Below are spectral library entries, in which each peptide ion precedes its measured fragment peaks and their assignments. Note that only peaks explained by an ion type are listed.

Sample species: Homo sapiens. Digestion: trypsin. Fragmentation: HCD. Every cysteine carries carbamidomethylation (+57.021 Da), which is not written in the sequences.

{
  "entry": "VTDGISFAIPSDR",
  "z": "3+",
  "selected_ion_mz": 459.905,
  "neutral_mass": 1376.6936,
  "peakList": [[120.081, 14, "imm(F)"], [158.092, 2, "y1-17"], [173.128, 3, "a2"], [175.119, 21, "y1"], [201.123, 3, "b2"], [207.112, 2, "int(SF-28)"], [235.107, 3, "int(SF)"], [237.619, 16, "y4^2+"], [273.119, 2, "y2-17"], [274.102, 4, "int(TDG)"], [290.146, 3, "y2"], [306.145, 4, "int(SFA)"], [355.162, 2, "b4-18"], [360.151, 2, "y3-17"], [373.171, 4, "b4"], [377.178, 14, "y3"], [456.219, 6, "y4-18"], [457.205, 8, "y4-17"], [474.230, 100, "y4"], [555.277, 3, "b6-18"], [587.315, 7, "y5"], [658.352, 7, "y6"], [702.346, 2, "b7-18"], [773.380, 2, "b8-18"], [791.392, 2, "b8"], [892.450, 3, "y8"]]
}
Estimated confidence: 99%